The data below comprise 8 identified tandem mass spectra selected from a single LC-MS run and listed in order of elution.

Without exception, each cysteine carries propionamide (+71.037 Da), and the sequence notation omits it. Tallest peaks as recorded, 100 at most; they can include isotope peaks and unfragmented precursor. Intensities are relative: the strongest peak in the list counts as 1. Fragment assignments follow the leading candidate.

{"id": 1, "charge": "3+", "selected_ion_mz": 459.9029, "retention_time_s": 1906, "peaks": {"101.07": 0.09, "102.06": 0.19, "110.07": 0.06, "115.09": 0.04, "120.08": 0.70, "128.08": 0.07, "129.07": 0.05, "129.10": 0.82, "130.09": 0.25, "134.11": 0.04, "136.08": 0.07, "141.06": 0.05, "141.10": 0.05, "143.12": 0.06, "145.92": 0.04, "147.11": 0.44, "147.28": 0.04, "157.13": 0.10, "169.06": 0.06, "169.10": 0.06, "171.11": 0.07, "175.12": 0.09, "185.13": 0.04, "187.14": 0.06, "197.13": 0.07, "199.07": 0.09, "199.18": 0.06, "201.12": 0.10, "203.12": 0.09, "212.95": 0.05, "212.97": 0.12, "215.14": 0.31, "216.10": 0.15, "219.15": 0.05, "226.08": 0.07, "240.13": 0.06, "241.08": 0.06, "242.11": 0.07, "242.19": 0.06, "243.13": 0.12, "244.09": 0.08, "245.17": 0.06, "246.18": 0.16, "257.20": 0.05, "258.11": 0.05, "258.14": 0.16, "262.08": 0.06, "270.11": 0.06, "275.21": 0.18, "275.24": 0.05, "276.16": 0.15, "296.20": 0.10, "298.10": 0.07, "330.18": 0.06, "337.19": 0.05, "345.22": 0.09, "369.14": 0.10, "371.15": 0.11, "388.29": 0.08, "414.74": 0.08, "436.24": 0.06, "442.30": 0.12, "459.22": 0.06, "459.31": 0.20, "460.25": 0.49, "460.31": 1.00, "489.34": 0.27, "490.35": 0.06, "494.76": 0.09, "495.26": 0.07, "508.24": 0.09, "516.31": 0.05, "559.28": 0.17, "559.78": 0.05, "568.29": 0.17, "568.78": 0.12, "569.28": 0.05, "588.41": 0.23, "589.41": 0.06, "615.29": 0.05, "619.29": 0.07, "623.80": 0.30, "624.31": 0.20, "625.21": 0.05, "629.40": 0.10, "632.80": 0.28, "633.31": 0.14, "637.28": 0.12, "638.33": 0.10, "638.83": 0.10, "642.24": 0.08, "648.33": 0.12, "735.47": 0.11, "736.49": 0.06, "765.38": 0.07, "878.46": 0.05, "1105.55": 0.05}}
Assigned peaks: y1 at 147.11 | y2 at 276.16 | y4 at 508.24 | y5 at 637.28 | y6 at 765.38 | y7 at 878.46 | y9++ at 568.29 | y10++ at 632.80 | b2 at 243.13 | y1-H2O at 129.10 | y1-NH3 at 130.09 | y2-H2O at 258.14 | y8-H2O++ at 494.76 | y9-H2O++ at 559.28 | y10-H2O++ at 623.80 | a2 at 215.14 | imm Q at 101.07 | imm E at 102.06 | y9-H2O++ isotope at 559.78 | y9++ isotope at 568.78 | y9++ 2nd isotope at 569.28 | y10++ isotope at 633.31
Sequence: LEEQLKETMEK
Chance of being right: 99%
Close rivals: none found
Molecular formula: C58H100N14O22S
Matched intensity: 34%
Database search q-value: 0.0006
Neutral mass: 1376.687 Da

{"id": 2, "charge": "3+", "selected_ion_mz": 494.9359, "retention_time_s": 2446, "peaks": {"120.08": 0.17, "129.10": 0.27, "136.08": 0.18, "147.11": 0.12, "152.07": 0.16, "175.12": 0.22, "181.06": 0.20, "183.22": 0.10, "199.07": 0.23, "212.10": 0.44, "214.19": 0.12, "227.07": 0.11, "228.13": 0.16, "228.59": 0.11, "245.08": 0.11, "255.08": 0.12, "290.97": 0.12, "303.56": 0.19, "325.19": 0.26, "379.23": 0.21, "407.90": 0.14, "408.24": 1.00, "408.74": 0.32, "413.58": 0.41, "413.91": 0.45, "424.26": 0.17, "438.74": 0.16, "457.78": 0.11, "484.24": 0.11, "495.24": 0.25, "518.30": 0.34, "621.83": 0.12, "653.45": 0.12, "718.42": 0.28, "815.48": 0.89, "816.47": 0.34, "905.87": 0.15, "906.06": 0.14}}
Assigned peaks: y1 at 175.12 | y4 at 518.30 | y6 at 718.42 | y7 at 815.48 | y7++ at 408.24 | y8++ at 457.78 | y11+++ at 413.58 | b2 at 245.08 | b2-H2O at 227.07 | int PNL at 325.19 | int PNLV at 424.26 | y7++ isotope at 408.74 | y11+++ isotope at 413.91
Sequence: EDPNLVPSITNKR
Chance of being right: 99%
Close rivals: none found
Molecular formula: C63H107N19O22
Matched intensity: 51%
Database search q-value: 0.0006
Neutral mass: 1481.786 Da

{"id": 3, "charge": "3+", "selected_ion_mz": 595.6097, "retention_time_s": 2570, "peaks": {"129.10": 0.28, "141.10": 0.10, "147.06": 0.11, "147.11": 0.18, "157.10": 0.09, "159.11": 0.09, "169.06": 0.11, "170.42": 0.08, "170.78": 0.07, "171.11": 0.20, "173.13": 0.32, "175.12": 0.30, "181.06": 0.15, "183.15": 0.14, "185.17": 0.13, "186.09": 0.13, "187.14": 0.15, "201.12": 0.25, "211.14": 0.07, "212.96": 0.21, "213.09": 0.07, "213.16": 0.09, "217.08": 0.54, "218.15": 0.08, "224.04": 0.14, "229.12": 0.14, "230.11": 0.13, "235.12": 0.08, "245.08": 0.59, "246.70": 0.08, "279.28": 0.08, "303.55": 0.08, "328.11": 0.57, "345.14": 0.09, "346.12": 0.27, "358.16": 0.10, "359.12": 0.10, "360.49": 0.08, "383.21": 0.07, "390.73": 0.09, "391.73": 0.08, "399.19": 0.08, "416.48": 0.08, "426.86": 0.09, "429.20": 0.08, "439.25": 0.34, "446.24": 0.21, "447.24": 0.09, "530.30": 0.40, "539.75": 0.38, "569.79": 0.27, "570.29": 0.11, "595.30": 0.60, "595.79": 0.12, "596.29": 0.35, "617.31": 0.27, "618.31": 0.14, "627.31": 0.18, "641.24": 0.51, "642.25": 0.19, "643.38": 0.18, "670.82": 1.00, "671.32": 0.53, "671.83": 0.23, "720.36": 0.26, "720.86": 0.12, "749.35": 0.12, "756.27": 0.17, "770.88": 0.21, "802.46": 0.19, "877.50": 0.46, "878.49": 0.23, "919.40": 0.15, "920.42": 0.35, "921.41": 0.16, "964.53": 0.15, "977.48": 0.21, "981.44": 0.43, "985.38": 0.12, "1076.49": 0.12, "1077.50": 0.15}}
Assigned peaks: y1 at 175.12 | y5 at 530.30 | y6 at 643.38 | y7++ at 390.73 | y8 at 877.50 | y8++ at 439.25 | y9 at 964.53 | y10++ at 569.79 | y11++ at 627.31 | y12++ at 670.82 | y13++ at 720.36 | y14++ at 770.88 | b2 at 245.08 | b3 at 346.12 | b3-H2O at 328.11 | a2 at 217.08 | int IG at 171.11 | int TV-CO at 173.13 | int AN at 186.09 | int TV at 201.12 | int PH at 235.12 | y10++ isotope at 570.29 | y12++ isotope at 671.32 | y12++ 2nd isotope at 671.83 | y13++ isotope at 720.86
Sequence: DETVSDCSPHIANIGR
Chance of being right: 99%
Close rivals: none found
Molecular formula: C72H117N23O28S
Matched intensity: 47%
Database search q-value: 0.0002
Neutral mass: 1783.807 Da

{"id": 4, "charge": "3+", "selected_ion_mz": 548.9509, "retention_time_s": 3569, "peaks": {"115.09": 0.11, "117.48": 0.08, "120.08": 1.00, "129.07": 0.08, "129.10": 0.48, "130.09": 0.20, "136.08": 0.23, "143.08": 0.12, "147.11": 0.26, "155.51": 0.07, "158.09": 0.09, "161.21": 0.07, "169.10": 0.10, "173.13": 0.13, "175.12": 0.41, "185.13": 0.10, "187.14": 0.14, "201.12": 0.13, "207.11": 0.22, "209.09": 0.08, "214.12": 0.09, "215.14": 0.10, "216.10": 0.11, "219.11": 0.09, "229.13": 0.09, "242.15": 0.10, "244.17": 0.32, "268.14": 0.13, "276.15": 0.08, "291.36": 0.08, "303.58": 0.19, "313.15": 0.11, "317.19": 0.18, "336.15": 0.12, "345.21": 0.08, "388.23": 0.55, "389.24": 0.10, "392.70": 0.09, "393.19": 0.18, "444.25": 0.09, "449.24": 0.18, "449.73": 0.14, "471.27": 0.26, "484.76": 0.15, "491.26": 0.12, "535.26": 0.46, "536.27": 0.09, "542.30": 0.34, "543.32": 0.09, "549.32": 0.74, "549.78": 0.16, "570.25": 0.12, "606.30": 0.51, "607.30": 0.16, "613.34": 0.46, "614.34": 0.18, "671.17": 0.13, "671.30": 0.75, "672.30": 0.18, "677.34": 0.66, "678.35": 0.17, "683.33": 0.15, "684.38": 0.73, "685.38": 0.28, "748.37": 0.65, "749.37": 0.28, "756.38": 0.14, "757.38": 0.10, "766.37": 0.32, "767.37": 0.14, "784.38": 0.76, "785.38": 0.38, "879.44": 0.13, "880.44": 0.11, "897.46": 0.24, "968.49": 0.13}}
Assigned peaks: y1 at 175.12 | y3 at 317.19 | y4 at 388.23 | y5 at 535.26 | y5++ at 268.14 | y6 at 606.30 | y7 at 677.34 | y8 at 748.37 | b6 at 671.30 | b7 at 784.38 | b8 at 897.46 | y1-NH3 at 158.09 | y2-NH3 at 229.13 | y5-CH4SO at 471.27 | y6-CH4SO at 542.30 | y7-CH4SO at 613.34 | y8-CH4SO at 684.38 | b7-H2O at 766.37 | a7 at 756.38 | int AA-CO at 115.09 | int AA at 143.08 | int LA at 185.13 | int AAA at 214.12 | int SQ at 216.10 | int QL at 242.15 | int PSQ at 313.15 | int PSQEQ at 570.25 | int PSQEQL at 683.33 | y5 isotope at 536.27 | y6 isotope at 607.30 | y7-CH4SO isotope at 614.34 | b6 isotope at 672.30 | y7 isotope at 678.35 | y8-CH4SO isotope at 685.38 | b7-H2O isotope at 767.37 | b7 isotope at 785.38
Sequence: TPSQEQLLAAAM(ox)AAAR
Chance of being right: 99%
Close rivals: none found
Molecular formula: C68H117N21O24S
Matched intensity: 59%
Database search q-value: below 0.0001
Neutral mass: 1643.831 Da

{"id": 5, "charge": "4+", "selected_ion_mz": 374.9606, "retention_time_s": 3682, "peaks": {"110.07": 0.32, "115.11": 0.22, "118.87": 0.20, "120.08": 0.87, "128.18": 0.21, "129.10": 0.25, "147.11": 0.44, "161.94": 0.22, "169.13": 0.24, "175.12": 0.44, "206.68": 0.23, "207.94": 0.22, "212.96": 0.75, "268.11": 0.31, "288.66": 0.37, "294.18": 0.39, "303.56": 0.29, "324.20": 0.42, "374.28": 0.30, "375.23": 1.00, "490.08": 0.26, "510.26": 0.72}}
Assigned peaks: y1 at 147.11 | y2 at 294.18 | y4 at 510.26 | b5++ at 288.66 | y1-H2O at 129.10 | imm H at 110.07 | imm F at 120.08
Sequence: KHVNPVQALSEFK
Chance of being right: 90%
Close rivals: none found
Molecular formula: C68H109N19O19
Matched intensity: 39%
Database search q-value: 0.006
Neutral mass: 1495.813 Da

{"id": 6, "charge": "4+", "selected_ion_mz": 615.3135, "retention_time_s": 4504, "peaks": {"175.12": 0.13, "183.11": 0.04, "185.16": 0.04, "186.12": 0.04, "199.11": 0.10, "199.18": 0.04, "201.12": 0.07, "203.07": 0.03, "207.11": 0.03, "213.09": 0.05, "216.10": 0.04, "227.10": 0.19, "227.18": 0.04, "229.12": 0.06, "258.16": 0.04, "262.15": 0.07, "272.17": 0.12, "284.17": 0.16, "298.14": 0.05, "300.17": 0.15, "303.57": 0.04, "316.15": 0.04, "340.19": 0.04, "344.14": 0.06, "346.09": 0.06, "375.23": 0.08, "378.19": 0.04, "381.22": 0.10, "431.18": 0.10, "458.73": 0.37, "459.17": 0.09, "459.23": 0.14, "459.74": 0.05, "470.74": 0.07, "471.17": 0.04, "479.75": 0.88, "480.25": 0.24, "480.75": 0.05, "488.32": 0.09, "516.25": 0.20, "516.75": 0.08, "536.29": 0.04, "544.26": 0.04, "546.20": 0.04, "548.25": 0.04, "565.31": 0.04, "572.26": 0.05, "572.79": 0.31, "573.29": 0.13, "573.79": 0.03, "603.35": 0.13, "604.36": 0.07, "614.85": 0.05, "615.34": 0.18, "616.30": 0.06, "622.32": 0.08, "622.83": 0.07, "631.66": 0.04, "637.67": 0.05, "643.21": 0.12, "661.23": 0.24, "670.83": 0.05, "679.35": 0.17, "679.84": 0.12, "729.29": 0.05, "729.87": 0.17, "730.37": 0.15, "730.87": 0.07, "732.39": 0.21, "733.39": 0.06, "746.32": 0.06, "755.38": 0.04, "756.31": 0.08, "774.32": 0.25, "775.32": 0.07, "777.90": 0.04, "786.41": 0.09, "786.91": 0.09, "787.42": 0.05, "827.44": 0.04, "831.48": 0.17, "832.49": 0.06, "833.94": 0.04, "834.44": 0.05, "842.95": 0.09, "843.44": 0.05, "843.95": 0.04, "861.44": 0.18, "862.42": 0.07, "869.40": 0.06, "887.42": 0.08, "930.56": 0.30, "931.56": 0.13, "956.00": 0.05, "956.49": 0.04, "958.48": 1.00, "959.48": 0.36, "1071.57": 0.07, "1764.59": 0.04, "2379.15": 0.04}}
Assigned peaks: y1 at 175.12 | y8++ at 458.73 | y9++ at 516.25 | y10++ at 572.79 | y11++ at 622.32 | y12++ at 679.35 | y13++ at 729.87 | y14++ at 786.41 | y15++ at 842.95 | y17++ at 956.00 | y17+++ at 637.67 | b6 at 548.25 | b9 at 887.42 | y6-NH3 at 755.38 | y6-NH3++ at 378.19 | y12-NH3++ at 670.83 | y14-NH3++ at 777.90 | y15-H2O++ at 833.94 | y15-NH3++ at 834.44 | int GAS at 216.10 | int PEL at 340.19 | y8++ isotope at 459.23 | y8++ 2nd isotope at 459.74 | y9++ isotope at 516.75 | y10++ isotope at 573.29 | y10++ 2nd isotope at 573.79 | y11++ isotope at 622.83 | y12++ isotope at 679.84 | y13++ isotope at 730.37 | y13++ 2nd isotope at 730.87 | y14++ isotope at 786.91 | y14++ 2nd isotope at 787.42
Sequence: AGASFNPELLTNVLDGSPENTRR
Chance of being right: 90%
Close rivals: none found
Molecular formula: C104H168N32O37
Matched intensity: 29%
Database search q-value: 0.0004
Neutral mass: 2457.225 Da
Probably co-isolated: AALAGGTTMIMDFAIPHK, charge 3, m/z 615.65; its peaks: y2 at 284.17 | y3 at 381.22 | y7 at 827.44 | y8 at 958.48 | y9 at 1071.57

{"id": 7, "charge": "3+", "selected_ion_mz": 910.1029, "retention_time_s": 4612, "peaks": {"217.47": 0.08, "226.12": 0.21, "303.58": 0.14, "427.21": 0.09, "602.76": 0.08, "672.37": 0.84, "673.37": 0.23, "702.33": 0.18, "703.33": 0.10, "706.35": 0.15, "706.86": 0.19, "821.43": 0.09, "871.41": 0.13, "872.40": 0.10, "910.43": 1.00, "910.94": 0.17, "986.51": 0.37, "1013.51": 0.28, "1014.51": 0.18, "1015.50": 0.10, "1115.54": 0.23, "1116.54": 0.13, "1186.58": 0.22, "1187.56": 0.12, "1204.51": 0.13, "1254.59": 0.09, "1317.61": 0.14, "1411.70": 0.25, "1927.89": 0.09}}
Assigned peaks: y6 at 672.37 | y8 at 986.51 | y9 at 1115.54 | y10 at 1186.58 | y12 at 1411.70 | y12++ at 706.35 | b8 at 871.41 | b10 at 1204.51 | b10++ at 602.76 | b11 at 1317.61 | b2-H2O at 226.12 | b8-H2O++ at 427.21 | y6 isotope at 673.37 | y9 isotope at 1116.54
Sequence: DKLGDQDVWM(ox)LPQAEWQPGETLR
Chance of being right: 90%
Close rivals: none found
Molecular formula: C120H182N32O39S
Matched intensity: 52%
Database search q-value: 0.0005
Neutral mass: 2727.287 Da

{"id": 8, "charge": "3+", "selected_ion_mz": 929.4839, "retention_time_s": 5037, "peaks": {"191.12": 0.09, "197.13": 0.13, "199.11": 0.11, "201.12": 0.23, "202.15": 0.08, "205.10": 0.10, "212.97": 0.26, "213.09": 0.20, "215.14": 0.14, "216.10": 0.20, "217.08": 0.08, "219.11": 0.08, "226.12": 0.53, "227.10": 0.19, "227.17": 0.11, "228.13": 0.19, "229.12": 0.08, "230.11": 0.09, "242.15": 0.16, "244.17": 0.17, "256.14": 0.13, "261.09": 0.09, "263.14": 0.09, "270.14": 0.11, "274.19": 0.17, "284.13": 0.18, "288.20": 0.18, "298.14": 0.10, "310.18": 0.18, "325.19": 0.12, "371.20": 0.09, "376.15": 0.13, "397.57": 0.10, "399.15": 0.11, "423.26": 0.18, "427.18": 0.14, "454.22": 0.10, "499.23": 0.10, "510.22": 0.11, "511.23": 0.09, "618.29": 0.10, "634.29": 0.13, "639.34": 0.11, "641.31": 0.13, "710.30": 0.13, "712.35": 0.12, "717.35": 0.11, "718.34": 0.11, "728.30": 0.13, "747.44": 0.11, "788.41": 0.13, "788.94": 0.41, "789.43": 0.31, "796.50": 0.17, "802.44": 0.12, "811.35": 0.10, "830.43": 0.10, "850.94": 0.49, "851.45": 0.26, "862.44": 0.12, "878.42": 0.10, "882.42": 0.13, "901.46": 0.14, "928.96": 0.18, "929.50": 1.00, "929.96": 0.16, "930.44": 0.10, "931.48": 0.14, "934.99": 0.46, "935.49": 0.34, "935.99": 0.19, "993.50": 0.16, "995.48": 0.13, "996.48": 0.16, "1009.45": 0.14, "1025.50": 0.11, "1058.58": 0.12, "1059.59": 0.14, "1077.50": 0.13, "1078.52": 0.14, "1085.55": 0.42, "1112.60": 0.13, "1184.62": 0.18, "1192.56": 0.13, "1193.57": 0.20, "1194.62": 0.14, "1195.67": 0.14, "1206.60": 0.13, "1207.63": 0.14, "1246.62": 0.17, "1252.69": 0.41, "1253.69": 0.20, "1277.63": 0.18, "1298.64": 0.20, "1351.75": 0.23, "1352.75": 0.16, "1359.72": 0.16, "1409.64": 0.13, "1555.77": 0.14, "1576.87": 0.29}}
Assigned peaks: y2 at 310.18 | y3 at 423.26 | y10 at 1195.67 | y11 at 1252.69 | y12 at 1351.75 | y14 at 1576.87 | y14++ at 788.94 | b2 at 216.10 | b11-H2O at 1192.56 | y14++ isotope at 789.43 | y11 isotope at 1253.69 | y12 isotope at 1352.75
Sequence: NTPWPEAETIAPQVGNDAVFLILYK
Chance of being right: 90%
Close rivals: none found
Molecular formula: C130H196N30O38
Matched intensity: 16%
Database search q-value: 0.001
Neutral mass: 2785.430 Da

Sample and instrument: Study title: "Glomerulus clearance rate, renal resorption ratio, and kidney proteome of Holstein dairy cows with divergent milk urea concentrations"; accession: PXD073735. Taxon: Bos taurus. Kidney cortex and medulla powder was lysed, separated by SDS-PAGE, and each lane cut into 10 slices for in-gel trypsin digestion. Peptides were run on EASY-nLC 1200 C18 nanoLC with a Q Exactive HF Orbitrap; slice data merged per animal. The sample: strain: German Holstein; material: kidney cortex and medulla; medium: total mixed ration, 15% crude protein. The proteins had been digested by trypsin. Instrument | Q Exactive HF.